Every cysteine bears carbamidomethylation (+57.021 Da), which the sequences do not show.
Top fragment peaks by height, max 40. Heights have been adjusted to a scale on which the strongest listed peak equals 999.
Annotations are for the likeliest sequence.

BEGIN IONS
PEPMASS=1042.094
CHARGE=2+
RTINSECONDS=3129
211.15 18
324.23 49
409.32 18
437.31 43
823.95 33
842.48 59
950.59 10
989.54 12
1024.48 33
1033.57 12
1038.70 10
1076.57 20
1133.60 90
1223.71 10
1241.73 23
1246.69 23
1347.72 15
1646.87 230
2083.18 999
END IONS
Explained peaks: 211.15 (b2) | 324.23 (b3) | 409.32 (a4) | 437.31 (b4) | 823.95 (y15^2+) | 842.48 (y7) | 950.59 (b9) | 989.54 (y8) | 1033.57 (p-NH3^2+) | 1076.57 (y9) | 1133.60 (y10) | 1223.71 (b12-H2O) | 1241.73 (b12) | 1246.69 (y11) | 1347.72 (y12) | 1646.87 (y15) | 2083.18 (p)
Best match: LPILPTTTIGSFPQTVELR
Est. probability: 99%
Could also be: n/a
Modified residues: none
Molecular formula: C96H159N23O28
Theoretical neutral mass: 2082.1725 Da
Share of listed intensity explained: 97%
Measured neutral mass: 2082.173 Da
Specificity: one end was not made by the enzyme

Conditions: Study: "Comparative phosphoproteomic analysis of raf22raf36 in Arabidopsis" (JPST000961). Source species: Arabidopsis thaliana. Peptides were generated by digestion with trypsin. Spectrometer: TripleTOF 5600.